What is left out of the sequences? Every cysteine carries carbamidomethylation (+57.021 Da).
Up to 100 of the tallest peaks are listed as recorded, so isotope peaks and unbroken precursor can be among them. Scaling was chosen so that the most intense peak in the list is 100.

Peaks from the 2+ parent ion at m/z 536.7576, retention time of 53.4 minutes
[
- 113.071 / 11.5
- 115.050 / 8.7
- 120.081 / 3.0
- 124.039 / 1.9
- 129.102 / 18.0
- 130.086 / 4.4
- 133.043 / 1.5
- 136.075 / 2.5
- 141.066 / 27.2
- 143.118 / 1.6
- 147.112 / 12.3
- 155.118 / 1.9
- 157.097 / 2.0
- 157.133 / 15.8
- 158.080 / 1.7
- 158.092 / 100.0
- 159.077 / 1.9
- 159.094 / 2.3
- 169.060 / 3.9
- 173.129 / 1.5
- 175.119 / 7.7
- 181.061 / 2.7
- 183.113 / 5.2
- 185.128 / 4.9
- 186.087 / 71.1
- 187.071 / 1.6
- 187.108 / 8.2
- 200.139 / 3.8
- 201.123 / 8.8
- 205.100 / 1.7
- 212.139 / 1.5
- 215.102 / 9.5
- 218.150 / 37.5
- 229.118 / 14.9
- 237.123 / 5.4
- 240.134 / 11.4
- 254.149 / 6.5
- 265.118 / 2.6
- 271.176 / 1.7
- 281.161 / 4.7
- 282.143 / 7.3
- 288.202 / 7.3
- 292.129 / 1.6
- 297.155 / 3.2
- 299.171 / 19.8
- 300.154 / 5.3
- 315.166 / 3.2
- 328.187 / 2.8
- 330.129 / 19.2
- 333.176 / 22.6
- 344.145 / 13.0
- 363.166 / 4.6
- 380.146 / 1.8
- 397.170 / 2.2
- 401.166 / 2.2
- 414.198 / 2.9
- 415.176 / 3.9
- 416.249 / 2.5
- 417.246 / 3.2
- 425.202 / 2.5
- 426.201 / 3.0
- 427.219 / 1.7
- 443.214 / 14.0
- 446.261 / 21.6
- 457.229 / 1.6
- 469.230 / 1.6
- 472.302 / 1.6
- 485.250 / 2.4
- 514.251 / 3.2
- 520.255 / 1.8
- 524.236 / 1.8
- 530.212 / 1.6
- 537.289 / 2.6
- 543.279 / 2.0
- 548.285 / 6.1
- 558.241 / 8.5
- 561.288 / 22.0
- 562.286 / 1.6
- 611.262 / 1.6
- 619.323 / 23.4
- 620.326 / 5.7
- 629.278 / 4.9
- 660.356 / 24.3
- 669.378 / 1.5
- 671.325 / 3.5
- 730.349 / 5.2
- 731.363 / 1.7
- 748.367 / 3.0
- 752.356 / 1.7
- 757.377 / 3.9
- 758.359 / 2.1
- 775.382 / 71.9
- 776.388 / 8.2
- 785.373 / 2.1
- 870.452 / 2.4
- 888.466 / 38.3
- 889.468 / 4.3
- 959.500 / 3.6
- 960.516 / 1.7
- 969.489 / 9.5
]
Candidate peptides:
  GGN(-nh3)LEAMELR (70%)
Fragment assignments: [(115.050, "b2"), (158.092, "y1-NH3"), (159.094, "y1-NH3 isotope"), (175.119, "y1"), (271.176, "y2-NH3"), (288.202, "y2"), (417.246, "y3"), (548.285, "y4"), (619.323, "y5"), (620.326, "y5 isotope"), (730.349, "y6-H2O"), (748.367, "y6")]

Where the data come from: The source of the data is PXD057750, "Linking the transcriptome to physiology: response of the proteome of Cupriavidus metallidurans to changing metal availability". Sample from Cupriavidus metallidurans CH34. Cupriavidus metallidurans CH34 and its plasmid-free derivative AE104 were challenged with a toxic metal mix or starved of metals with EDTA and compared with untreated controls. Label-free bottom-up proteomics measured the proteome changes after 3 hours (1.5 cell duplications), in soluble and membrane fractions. Ultrasonication, ultracentrifugation into soluble and membrane fractions, SP3 digestion with trypsin/Lys-C, C18 cleanup; 180 min nanoLC gradient, Orbitrap Exploris 480 with FAIMS, label-free. The sample: medium: Tris-buffered mineral salt medium with sodium gluconate. Protease used: trypsin. Instrument and fragmentation method: Orbitrap Exploris 480, HCD.